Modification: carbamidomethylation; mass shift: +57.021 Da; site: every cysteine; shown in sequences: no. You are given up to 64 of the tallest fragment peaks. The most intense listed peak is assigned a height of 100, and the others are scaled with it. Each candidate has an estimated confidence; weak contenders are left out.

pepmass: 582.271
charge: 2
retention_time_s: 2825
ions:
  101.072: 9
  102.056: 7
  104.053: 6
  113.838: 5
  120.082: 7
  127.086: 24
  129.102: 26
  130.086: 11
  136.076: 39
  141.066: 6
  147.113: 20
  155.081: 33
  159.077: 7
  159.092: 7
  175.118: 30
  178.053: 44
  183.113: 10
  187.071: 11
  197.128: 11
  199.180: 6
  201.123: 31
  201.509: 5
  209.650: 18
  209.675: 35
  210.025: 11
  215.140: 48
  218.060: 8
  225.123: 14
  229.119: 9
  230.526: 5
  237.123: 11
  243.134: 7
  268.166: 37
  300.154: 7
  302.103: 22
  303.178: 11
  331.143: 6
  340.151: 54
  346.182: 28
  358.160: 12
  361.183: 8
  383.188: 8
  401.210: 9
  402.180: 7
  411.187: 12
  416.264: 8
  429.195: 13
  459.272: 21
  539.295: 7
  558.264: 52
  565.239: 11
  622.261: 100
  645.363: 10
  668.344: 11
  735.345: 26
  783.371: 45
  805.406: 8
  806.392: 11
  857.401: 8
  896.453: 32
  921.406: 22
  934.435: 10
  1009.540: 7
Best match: ELDALGGEM(+15.99)GR
ID confidence: 99%
Modified residues: oxidation on M9 | Calculated monoisotopic mass: 1162.5288 Da | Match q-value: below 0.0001 | Species: Liquorilactobacillus hordei | Neutral mass: 1162.527 Da | Order taken from the database: E1-L2, G7-G10
Annotated peaks: y1+ = 175.118, y5+ = 565.239, y6+ = 622.261, y7+ = 735.345, y9+ = 921.406, b2+ = 243.134, b3+ = 358.160, b4+ = 429.195, y6-CH4SO+ = 558.264, b2-H2O+ = 225.123, b3-H2O+ = 340.151, b4-H2O+ = 411.187, a1+ = 102.056, a2+ = 215.140, internal LDA = 300.154, M immonium = 104.053

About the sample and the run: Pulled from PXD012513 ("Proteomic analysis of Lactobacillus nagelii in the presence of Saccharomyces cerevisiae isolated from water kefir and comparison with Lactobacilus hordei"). Sample conditions: organism: Liquorilactobacillus hordei; strain: TMW 1.1822; material: whole culture cells; treatment: none (single culture); time: 10 hour; medium: water kefir medium. Enzymatic digestion was performed using trypsin. Spectra were recorded on Q Exactive HF using HCD fragmentation.